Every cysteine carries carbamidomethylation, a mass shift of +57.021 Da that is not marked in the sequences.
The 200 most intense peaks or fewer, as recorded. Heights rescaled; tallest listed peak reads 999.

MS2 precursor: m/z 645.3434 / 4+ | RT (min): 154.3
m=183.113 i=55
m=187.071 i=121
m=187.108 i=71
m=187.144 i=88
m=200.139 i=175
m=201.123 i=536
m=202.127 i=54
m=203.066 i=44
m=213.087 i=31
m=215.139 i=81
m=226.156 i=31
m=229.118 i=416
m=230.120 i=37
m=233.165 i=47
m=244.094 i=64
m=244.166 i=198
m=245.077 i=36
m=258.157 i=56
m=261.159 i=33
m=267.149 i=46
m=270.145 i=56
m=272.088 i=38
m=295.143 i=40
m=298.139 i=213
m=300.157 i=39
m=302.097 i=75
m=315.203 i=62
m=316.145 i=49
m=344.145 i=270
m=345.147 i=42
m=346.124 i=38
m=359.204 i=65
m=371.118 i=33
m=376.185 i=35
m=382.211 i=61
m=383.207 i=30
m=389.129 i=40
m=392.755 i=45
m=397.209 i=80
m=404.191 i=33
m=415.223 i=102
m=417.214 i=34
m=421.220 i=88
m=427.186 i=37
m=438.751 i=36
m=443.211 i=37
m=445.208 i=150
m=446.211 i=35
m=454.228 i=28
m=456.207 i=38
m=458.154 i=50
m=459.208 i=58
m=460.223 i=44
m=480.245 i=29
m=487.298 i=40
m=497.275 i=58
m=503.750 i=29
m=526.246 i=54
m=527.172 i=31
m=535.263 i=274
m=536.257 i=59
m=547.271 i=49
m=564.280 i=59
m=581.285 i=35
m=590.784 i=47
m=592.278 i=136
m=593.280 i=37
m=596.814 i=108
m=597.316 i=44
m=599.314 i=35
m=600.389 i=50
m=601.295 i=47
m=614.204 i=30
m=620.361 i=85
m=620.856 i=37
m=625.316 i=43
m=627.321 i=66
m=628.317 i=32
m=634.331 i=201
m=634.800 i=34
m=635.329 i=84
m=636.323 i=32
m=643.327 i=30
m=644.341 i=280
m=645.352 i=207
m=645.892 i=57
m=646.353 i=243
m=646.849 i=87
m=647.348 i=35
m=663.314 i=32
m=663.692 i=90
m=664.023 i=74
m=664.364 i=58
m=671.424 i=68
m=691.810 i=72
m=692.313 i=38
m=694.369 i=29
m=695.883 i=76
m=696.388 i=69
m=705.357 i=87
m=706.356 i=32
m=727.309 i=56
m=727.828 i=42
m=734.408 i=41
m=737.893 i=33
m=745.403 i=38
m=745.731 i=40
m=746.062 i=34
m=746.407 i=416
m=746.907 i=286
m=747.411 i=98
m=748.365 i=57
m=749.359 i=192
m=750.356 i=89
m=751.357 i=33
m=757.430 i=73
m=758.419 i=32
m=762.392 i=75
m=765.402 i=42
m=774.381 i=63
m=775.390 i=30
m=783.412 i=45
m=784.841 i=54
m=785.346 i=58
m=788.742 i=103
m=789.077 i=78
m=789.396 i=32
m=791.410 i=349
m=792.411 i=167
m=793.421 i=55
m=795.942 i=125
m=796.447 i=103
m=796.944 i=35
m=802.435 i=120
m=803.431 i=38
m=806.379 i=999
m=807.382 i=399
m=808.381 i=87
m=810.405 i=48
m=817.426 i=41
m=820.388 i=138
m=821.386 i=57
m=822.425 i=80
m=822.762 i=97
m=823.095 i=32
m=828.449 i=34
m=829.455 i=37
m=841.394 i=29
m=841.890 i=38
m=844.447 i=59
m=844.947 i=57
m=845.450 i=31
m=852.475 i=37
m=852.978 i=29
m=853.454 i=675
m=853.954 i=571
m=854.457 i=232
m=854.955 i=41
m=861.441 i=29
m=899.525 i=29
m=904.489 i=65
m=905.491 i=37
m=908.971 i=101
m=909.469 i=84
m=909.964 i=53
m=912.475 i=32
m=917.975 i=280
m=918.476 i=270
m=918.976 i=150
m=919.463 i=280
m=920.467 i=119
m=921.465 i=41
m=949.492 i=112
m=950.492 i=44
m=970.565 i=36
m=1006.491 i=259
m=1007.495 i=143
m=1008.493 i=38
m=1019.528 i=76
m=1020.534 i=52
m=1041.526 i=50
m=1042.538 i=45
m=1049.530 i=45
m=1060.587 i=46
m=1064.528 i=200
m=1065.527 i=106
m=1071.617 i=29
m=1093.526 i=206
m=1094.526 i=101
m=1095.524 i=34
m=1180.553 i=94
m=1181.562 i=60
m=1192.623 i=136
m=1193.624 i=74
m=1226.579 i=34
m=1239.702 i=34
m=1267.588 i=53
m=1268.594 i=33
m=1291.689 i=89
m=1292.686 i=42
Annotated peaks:
y2 +PK 244.17
y3 +A 315.20
y7 745.40
y8 +G 802.44
y9 +F 949.49
y10 +D 1064.53
y11 +K 1192.62
y11 2+ 596.81
y12 +V 1291.69
y13 2+ +V 695.88
y14 2+ +T 746.41
y15 2+ +V 795.94
y16 2+ +D 853.45
y17 2+ +E 917.98
b4 417.21
b14 2+ 757.43
y2-H2O 226.16
y14-NH3 2+ 737.89
y16-H2O 2+ 844.45
y17-H2O 2+ 908.97
int(EAP) 298.14
int(VED) 344.15
int(VEDV) 443.21
int(VED) iso1 345.15
y11 2+ iso1 597.32
y13 2+ iso1 696.39
y14 2+ iso1 746.91
y14 2+ iso2 747.41
y15 2+ iso1 796.45
y15 2+ iso2 796.94
y8 iso1 803.43
y16-H2O 2+ iso1 844.95
y16-H2O 2+ iso2 845.45
y16 2+ iso1 853.95
y16 2+ iso2 854.46
y16 2+ iso3 854.96
y17-H2O 2+ iso1 909.47
y17-H2O 2+ iso2 909.96
y17 2+ iso1 918.48
y17 2+ iso2 918.98
y9 iso1 950.49
y10 iso1 1065.53
y11 iso1 1193.62
y12 iso1 1292.69
Ranking:
- TALMARVEDVTVVKDFGTSLEAPK selected as M+1: good, 90%
Bonds covered: 14 of 23; Observed mass: 2577.344 Da (M+1 peak); Residues the ladder does not order: T1-M4, A5-V7, T18-E21, P23-K24

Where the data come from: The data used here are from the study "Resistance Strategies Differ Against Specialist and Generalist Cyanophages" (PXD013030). Conditions of this sample: organism: Synechococcus; treatment: cyanophage infection. The protease here was trypsin. Instrument = Q Exactive; fragmentation = HCD.